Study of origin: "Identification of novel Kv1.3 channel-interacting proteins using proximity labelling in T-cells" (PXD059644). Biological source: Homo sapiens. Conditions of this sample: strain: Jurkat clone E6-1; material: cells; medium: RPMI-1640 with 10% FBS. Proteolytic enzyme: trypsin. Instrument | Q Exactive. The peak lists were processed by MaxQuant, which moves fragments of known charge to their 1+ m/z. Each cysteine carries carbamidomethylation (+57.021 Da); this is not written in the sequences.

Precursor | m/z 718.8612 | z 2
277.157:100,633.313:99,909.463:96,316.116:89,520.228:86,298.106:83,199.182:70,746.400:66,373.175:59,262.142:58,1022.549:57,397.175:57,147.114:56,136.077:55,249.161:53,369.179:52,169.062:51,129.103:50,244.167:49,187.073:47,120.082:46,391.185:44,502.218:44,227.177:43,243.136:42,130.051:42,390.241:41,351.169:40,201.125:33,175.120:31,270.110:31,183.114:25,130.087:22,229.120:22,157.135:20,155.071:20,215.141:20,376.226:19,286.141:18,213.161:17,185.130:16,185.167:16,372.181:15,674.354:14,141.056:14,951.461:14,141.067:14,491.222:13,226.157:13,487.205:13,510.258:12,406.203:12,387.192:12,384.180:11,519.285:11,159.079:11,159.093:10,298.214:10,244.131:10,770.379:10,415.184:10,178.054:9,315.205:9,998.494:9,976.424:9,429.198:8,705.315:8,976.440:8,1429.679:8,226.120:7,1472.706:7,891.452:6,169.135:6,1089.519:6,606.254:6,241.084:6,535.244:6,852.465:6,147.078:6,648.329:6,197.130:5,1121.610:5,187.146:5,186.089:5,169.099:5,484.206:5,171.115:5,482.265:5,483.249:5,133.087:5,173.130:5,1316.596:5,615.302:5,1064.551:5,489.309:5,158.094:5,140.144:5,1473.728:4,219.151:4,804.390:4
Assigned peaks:
  147.114 y1
  262.142 y2
  391.185 y3
  520.228 y4
  633.313 y5
  746.400 y6
  909.463 y7
  1022.549 y8
  1121.610 y9
  187.073 b2
  316.116 b3
  415.184 b4
  129.103 y1-18
  130.087 y1-17
  244.131 y2-18
  373.175 y3-18
  502.218 y4-18
  615.302 y5-18
  891.452 y7-18
  169.062 b2-18
  298.106 b3-18
  397.175 b4-18
  510.258 b5-18
  159.079 a2
  387.192 a4
  185.167 VL-28 internal
  199.182 II-28 internal
  201.125 EV-28 internal
  213.161 VL internal
  215.141 IE-28 internal
  227.177 II internal
  229.120 EV internal
  243.136 IE internal
  249.161 LY-28 internal
  277.157 LY internal
  286.141 GEV internal
  372.181 IEE internal
  376.226 VLY internal
  390.241 LYI internal
  487.205 IEED internal
  489.309 VLYI internal
  519.285 YIIE internal
  136.077 imm Y
Candidate sequences:
1. EGEVLYIIEEDK: 99%
Modifications: none
Elemental formula: C64H101N13O24
Calculated monoisotopic mass: 1435.7082 Da
Precursor error: -0.3 ppm
Bonds covered: 10 of 11
Protein's organism: Homo sapiens
Measured neutral mass: 1435.708 Da